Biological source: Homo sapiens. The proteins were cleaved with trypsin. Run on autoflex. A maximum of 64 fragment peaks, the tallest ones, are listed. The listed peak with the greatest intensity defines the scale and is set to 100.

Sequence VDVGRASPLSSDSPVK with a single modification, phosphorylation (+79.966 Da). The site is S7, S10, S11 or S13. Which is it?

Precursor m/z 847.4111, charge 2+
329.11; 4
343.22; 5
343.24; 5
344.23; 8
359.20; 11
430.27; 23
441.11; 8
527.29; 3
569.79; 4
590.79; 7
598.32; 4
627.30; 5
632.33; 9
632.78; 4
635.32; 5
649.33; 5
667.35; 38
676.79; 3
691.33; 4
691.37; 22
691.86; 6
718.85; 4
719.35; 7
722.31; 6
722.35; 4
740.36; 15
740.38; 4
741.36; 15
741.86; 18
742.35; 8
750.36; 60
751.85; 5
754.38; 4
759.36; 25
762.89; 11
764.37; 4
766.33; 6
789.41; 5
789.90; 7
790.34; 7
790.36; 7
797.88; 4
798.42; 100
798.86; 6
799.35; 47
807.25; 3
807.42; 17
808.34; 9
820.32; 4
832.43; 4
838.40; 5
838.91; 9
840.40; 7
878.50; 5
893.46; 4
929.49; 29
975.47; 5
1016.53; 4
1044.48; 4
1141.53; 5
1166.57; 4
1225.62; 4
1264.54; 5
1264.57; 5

A modification at S7 accounts for y7 at 719.35, y9 at 929.49 and b9 at 975.47, whereas one at S10 does not. Ion evidence (y6 at 632.33, y7 at 719.35 and y9 at 929.49) fits S7, not S11. The modification must be on S7, not on S13, to fit y4 at 430.27, y6 at 632.33 and y9 at 929.49. Position of the modification: S7. Written out: VDVGRAS(+79.97)PLSSDSPVK.

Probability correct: 0.99
Peaks accounted for:
m/z 343.24: y3
m/z 430.27: y4
m/z 527.29: b5
m/z 598.32: b6
m/z 627.30: b13-H3PO4++
m/z 632.33: y6
m/z 632.78: b12++
m/z 667.35: b7-H3PO4
m/z 691.37: y14-H3PO4++
m/z 719.35: y7
m/z 740.36: y14++
m/z 797.88: y15++
m/z 798.42: parent-H3PO4++
m/z 832.43: y8
m/z 838.40: parent-H2O++
m/z 838.91: parent-NH3++
m/z 929.49: y9
m/z 975.47: b9
m/z 1044.48: b10-H2O
m/z 1166.57: b12-H3PO4
m/z 1264.57: b12